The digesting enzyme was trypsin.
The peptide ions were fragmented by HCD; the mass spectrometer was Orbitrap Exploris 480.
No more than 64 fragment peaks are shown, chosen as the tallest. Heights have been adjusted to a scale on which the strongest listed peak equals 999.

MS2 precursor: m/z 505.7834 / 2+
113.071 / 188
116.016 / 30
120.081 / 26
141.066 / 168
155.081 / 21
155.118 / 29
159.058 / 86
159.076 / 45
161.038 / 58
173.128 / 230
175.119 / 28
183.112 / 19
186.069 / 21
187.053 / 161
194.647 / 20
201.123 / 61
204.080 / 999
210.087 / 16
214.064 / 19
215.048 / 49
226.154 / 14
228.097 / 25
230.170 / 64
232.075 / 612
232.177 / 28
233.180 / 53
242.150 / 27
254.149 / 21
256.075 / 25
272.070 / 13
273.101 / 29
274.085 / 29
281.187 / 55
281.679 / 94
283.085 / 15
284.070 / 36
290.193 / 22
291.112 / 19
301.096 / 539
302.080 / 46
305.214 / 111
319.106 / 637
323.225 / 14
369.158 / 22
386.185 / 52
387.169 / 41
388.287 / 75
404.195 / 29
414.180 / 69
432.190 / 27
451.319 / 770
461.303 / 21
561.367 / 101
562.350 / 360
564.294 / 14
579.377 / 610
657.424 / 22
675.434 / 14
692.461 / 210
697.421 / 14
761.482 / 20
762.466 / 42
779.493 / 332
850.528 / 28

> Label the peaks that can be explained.
y1 (451.319); b3 (319.106); y3 (579.377); b3-H2O (301.096); y3-NH3 (562.350); y4 (692.461); b2-H2O (141.066); intact tag (305.214); y3-H2O (561.367); b4-H2O (414.180); b2 (159.076); a4 (404.195); internal IGA (242.150); b4 (432.190); a3 (291.112); y4-NH3 (675.434)

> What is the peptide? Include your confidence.
TGC(+57.02)IGAK(+304.21), highly likely, 85%

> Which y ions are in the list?
y1, y3 and y4.

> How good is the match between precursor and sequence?
Referenced to the computed m/z of 505.7848, the error is -2.8 ppm.

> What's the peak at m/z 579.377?
The annotation at m/z 579.377 is y3, which stands for the last 3 residues (GAK), charge 1+.

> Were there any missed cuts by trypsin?
No missed sites.